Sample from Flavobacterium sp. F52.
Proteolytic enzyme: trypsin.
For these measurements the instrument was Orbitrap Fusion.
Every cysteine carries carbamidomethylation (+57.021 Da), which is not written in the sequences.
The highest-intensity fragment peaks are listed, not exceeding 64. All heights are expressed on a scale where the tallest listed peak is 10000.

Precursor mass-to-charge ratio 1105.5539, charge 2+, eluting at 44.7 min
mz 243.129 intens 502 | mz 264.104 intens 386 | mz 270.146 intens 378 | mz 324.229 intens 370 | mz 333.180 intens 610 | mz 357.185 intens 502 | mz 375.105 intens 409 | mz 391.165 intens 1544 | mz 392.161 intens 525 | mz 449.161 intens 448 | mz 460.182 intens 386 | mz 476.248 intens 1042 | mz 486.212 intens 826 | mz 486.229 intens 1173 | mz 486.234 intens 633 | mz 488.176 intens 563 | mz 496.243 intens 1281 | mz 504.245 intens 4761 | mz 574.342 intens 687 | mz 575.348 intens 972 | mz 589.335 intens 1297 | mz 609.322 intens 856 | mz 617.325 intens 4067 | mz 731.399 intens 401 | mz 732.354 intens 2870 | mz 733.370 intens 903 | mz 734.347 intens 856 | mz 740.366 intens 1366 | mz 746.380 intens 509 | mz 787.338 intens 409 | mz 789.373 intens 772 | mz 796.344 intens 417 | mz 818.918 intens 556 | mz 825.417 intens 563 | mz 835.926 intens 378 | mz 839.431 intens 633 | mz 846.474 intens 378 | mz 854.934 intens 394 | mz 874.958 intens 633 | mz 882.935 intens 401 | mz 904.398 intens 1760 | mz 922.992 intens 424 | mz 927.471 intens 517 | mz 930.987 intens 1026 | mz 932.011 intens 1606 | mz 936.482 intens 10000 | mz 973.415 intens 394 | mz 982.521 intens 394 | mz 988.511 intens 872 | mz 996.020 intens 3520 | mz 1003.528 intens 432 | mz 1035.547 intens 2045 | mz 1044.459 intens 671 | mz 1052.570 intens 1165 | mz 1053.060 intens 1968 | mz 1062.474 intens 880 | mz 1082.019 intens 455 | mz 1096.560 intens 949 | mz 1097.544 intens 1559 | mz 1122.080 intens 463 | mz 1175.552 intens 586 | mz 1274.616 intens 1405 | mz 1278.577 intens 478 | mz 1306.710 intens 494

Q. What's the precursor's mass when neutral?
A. 2209.093 Da, calculated as (m/z − 1.00728) × 2.

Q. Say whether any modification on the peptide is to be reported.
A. No modification to report.

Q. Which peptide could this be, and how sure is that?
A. AGFDIIDGDSAIVPVMLYDAK (confidence 0.99)

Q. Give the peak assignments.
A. {"y3+": 333.180, "y4+": 496.243, "y5+": 609.322, "y6+": 740.366, "y7+": 839.431, "y8+": 936.482, "y9+": 1035.547, "y12+": 1306.710, "b4+": 391.165, "b5+": 504.245, "b6+": 617.325, "b7+": 732.354, "b8+": 789.373, "b9+": 904.398, "b11+": 1062.474, "b12+": 1175.552, "b13+": 1274.616, "b5-H2O+": 486.234, "b10-H2O+": 973.415, "b11-H2O+": 1044.459, "a5+": 476.248, "a6+": 589.335, "precursor-H2O++": 1096.560}

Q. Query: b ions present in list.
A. b4, b5, b6, b7, b8, b9, b11, b12 and b13.

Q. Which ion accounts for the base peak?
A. m/z 936.482 is assigned as y8+, that is, the last 8 residues (PVMLYDAK), charge 1+.